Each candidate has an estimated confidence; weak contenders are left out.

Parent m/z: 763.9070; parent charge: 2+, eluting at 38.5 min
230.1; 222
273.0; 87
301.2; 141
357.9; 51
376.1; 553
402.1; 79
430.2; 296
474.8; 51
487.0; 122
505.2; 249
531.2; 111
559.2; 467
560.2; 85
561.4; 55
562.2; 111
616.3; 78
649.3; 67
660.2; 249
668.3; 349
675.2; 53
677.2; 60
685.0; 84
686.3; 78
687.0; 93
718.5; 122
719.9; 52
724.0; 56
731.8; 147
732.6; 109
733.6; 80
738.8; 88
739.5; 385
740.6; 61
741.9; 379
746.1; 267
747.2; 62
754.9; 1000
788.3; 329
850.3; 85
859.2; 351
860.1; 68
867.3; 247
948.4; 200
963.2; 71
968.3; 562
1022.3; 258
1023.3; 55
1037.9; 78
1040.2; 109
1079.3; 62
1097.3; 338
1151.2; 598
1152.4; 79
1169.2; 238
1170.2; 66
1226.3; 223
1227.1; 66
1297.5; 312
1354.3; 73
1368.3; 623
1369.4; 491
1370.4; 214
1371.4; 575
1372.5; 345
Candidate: [TMT6plex]-AEETQAYEK[TMT6plex] 0.99
Molecular formula: C61[13C]8H109N13[15N]2O23
Intensity explained: 57%
Cleavages seen: 8 of 8
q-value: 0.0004
Taxon: Mus musculus
Neutral mass: 1525.799 Da
Specificity: one end was not made by the enzyme
Peak labels:
376.1  y1
505.2  y2
668.3  y3
739.5  y4
867.3  y5
968.3  y6
1097.3  y7
1226.3  y8
301.2  b1
430.2  b2
559.2  b3
660.2  b4
788.3  b5
859.2  b6
1022.3  b7
1151.2  b8
487.0  y2-H2O
850.3  y5-NH3
1079.3  y7-H2O
273.0  a1
402.1  a2
531.2  a3
754.9  prec-H2O²⁺
560.2  b3 M+1
740.6  y4 M+1
860.1  b6 M+1
1023.3  b7 M+1
1152.4  b8 M+1
1227.1  y8 M+1

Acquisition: Material from Mus musculus was analysed. Sample conditions: material: jejunal tissue. The enzyme used for digestion was trypsin. Data were collected with CID fragmentation on Orbitrap Fusion Lumos. Fragment tolerance: 0.5 m/z.